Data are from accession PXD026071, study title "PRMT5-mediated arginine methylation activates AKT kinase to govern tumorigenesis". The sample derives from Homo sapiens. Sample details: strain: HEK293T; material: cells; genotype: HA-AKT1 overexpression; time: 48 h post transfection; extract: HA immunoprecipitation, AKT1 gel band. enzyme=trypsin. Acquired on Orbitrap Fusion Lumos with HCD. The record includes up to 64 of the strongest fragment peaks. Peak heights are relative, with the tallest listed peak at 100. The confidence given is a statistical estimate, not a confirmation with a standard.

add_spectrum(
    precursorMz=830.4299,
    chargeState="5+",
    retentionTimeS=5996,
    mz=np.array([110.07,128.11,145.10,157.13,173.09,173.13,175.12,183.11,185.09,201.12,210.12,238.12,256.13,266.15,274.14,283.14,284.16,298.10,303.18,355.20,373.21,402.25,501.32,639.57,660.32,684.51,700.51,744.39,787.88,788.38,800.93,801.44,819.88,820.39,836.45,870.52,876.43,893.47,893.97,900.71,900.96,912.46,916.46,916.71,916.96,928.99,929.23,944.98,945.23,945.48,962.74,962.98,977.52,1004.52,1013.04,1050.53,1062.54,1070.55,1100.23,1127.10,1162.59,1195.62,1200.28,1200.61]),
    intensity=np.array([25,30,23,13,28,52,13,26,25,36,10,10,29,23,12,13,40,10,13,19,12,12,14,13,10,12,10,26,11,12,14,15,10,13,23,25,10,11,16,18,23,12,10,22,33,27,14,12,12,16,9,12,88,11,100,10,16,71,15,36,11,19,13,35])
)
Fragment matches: 175.12 y1 +R, 303.18 y3 +AG, 402.25 y4 +V, 501.32 y5 +V, 870.52 y9, 744.39 y14++, 800.93 y15++ +I, 836.45 y16++ +A, 893.47 y17++ +N, 928.99 y18++ +A, 977.52 y19++ +P, 1013.04 y20++ +A, 1070.55 y21++ +D, 1127.10 y22++ +L, 1195.62 y23++ +H, 201.12 b2 +VT, 373.21 b4 +TA, 1004.52 y20-NH3++, 183.11 b2-H2O, 284.16 b3-H2O, 355.20 b4-H2O, 173.13 a2, 145.10 int. TA-CO, 173.09 int. TA, 256.13 int. TTA-H2O, 274.14 int. TTA, 283.14 int. PAN, 298.10 int. HC(cam), 110.07 imm. H, 801.44 y15++ isotope, 893.97 y17++ isotope
Plausible peptides:
#1 VTTALGGSVLTGRTM(ox)HC(cam)HLDAPANAISVC(cam)RDAAQVVVAGR | 0.90
Modifications: oxidation on M15, carbamidomethylation on C17 and carbamidomethylation on C29; Calculated mass: 4147.0837 Da; Precursor mass error: +7.1 ppm; Share of listed intensity explained: 63%; Bonds covered: 17 of 39; Source protein: GATOR2 complex protein WDR24 (WDR24, Q96S15); Protein positions: 7-46